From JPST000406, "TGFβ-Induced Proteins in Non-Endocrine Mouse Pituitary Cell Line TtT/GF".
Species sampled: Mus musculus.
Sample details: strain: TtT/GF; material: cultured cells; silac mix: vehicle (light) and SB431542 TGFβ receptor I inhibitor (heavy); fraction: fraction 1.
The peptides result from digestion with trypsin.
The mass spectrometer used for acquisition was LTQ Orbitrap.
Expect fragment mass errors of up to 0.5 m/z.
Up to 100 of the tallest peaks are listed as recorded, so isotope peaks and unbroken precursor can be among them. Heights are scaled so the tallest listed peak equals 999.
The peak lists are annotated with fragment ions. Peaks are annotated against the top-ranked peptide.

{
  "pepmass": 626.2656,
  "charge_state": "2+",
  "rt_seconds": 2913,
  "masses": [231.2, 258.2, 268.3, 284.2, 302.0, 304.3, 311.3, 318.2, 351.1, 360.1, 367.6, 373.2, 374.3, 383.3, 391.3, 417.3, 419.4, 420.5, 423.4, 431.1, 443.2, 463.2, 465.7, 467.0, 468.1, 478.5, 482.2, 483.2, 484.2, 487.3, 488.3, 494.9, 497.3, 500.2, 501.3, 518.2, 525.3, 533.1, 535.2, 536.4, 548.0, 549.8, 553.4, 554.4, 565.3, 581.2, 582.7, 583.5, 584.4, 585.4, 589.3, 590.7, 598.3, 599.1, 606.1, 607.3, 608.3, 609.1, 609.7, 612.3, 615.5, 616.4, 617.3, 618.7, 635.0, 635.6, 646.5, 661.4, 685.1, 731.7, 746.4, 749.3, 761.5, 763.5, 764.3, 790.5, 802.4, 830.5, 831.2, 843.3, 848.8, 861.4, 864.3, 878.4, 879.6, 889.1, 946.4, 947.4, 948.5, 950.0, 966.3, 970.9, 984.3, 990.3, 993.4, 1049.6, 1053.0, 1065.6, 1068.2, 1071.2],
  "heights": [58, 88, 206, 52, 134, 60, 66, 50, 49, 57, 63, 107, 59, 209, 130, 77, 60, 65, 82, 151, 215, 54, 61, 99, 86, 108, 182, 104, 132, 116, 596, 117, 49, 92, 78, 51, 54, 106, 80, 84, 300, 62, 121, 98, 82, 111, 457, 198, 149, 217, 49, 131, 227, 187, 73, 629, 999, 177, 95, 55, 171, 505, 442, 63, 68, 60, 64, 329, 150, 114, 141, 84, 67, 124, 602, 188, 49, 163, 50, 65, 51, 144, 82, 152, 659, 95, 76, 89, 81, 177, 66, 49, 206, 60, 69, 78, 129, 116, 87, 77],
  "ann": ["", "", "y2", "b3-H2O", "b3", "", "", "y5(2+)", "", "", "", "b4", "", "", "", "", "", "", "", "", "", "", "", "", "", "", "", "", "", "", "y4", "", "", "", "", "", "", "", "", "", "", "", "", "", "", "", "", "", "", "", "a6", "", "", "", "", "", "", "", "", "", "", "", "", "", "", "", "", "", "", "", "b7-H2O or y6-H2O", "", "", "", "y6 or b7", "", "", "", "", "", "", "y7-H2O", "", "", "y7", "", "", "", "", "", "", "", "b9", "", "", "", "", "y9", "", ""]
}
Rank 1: ADDADEFGYSR[+6.0201] (prob. 99%)
Modified residues: a heavy SILAC label on R11 | Theoretical neutral mass: 1250.5147 Da | Precursor error: +1.6 ppm | Explained intensity: 21% | Source protein: Staphylococcal nuclease domain-containing protein 1 (Snd1, Q78PY7)